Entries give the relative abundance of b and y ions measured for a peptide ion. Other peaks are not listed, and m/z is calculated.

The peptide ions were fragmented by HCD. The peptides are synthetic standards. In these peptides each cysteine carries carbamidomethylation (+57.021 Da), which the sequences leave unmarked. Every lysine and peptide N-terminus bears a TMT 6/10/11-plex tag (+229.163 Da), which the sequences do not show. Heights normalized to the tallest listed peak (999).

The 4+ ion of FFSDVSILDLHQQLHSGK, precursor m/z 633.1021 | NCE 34
260.668 10 y3++
329.198 180 y4++
376.276 90 y1
377.239 90 b1
385.740 30 y5++
388.554 160 y8+++
426.249 170 y9+++
433.297 310 y2
449.769 40 y6++
464.591 80 y10+++
502.286 240 y11+++
513.798 170 y7++
520.329 769 y3
524.307 90 b2
539.981 80 y12+++
568.991 110 y13+++
582.328 719 y8++
602.014 20 y14+++
611.339 90 b3
638.870 430 y9++
657.388 370 y4
670.693 30 b15+++
696.383 849 y10++
699.704 20 b16+++
726.366 999 b4
752.406 40 b11++
752.925 869 y11++
770.472 150 y5
809.467 210 y12++
816.435 60 b12++
825.434 390 b5
852.983 210 y13++
880.464 150 b13++
898.531 130 y6
912.466 669 b6
937.006 80 b14++
1025.551 170 b7
1026.589 150 y7
1138.635 20 b8
1163.648 20 y8
1253.661 100 b9
1366.746 20 b10
1504.843 10 y11

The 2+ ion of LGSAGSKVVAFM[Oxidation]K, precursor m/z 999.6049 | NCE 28
343.254 735 b1
376.276 735 y1
400.276 253 b2
487.308 321 b3
523.311 184 y2
558.345 356 b4
579.866 241 b8++
615.366 264 b5
629.400 402 b9++
664.919 471 b10++
670.380 253 y3
692.425 57 y8++
702.398 207 b6
720.936 126 y9++
738.453 310 b11++
741.417 379 y4
756.455 57 y10++
811.971 138 b12++
828.481 264 y12++
840.485 195 y5
939.553 138 y6
1059.656 666 b7
1158.725 873 b8
1257.793 999 b9
1296.811 69 y7
1328.830 792 b10
1440.865 195 y9
1475.899 597 b11
1655.955 161 y12

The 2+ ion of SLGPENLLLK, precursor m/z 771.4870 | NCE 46
317.202 999 b1
376.276 529 y1
430.286 400 b2
487.308 460 b3
489.360 340 y2
584.361 20 b4
602.444 190 y3
713.403 260 b5
715.528 60 y4
827.446 549 b6
829.571 50 y5
940.530 150 b7
958.613 10 y6
1053.614 50 b8
1055.666 20 y7
1112.688 20 y8

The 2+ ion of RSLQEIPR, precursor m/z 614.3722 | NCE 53
175.119 999 y1
272.172 549 y2
357.727 210 b4++
385.256 200 y3
386.271 180 b1
422.248 220 b5++
473.303 50 b2
514.298 60 y4
586.387 320 b3
714.446 210 b4
842.473 80 y7
843.489 140 b5

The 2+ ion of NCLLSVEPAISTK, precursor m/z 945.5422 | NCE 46
344.213 569 b1
376.276 260 y1
477.323 120 y2
504.244 999 b2
564.355 200 y3
617.328 549 b3
677.440 60 y4
730.412 330 b4
748.477 30 y5
817.444 250 b5
845.529 80 y6
916.512 30 b6
1045.555 50 b7

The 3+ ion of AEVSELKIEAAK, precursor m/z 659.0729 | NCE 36
301.207 428 b1
376.276 571 y1
430.250 714 b2
447.313 428 y2
518.350 714 y3
529.318 285 b3
559.371 285 y6++
608.371 999 b7++
615.913 571 y7++
647.393 571 y4
664.913 428 b8++
723.950 285 y9++
729.434 571 b9++
745.393 428 b5
760.477 428 y5
764.953 285 b10++
773.484 285 y10++
800.472 143 b11++
838.006 285 y11++
858.477 143 b6

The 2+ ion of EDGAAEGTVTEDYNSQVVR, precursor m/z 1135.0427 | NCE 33
175.119 330 y1
359.213 400 b1
373.256 80 y3
474.240 999 b2
531.261 130 b3
602.298 360 b4
673.335 340 b5
702.389 80 y6
802.378 589 b6
859.399 120 b7
865.453 859 y7
960.447 210 b8
980.480 240 y8
1059.516 160 b9
1109.522 80 y9
1210.570 260 y10
1289.606 140 b11
1309.638 90 y11
1404.633 410 b12
1410.686 80 y12
1467.707 350 y13
1596.750 140 y14
1667.787 80 y15
1795.846 220 y17

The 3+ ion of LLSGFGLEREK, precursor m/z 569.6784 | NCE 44
331.213 350 y3++
343.254 999 b1
376.276 779 y1
395.735 40 y4++
452.277 30 y5++
456.338 420 b2
480.787 60 y6++
505.318 619 y2
543.370 280 b3
554.322 30 y7++
582.832 60 y8++
600.392 669 b4
601.858 50 b9++
626.348 150 y9++
661.419 50 y3
666.380 20 b10++
682.890 260 y10++
747.460 180 b5
790.462 40 y4
804.482 500 b6
917.566 70 b7
960.568 30 y6
1046.608 40 b8
1164.657 40 y8
1251.689 80 y9
1364.774 30 y10

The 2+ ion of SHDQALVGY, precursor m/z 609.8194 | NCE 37
182.081 60 y1
239.103 60 y2
349.177 999 b4++
384.696 899 b5++
441.238 40 b6++
454.261 40 b2
569.288 200 b3
697.347 110 b4
768.384 220 b5
881.468 80 b6

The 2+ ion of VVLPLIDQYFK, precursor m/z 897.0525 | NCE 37
329.239 679 b1
376.276 250 y1
428.307 999 b2
523.344 250 y2
541.391 729 b3
626.861 30 y8++
638.444 30 b4
686.407 170 y3
751.528 140 b5
814.466 300 y4
864.612 60 b6
929.493 180 y5
979.639 110 b7
1042.577 90 y6
1107.698 40 b8
1155.661 40 y7
1252.714 460 y8
1270.761 30 b9
1365.798 100 y9
1417.829 10 b10
1464.866 80 y10

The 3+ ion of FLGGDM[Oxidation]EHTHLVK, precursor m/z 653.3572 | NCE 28
363.247 363 y4++
376.276 474 y1
377.239 101 b1
413.771 303 y5++
475.344 999 y2
482.301 272 y6++
566.768 394 b8++
588.428 827 y3
617.292 636 b9++
620.339 404 y8++
685.822 464 b10++
719.393 555 b5
725.487 767 y4
734.874 81 y11++
742.364 434 b11++
791.416 141 y12++
791.898 363 b12++
826.535 262 y5
995.471 272 b7
1132.529 131 b8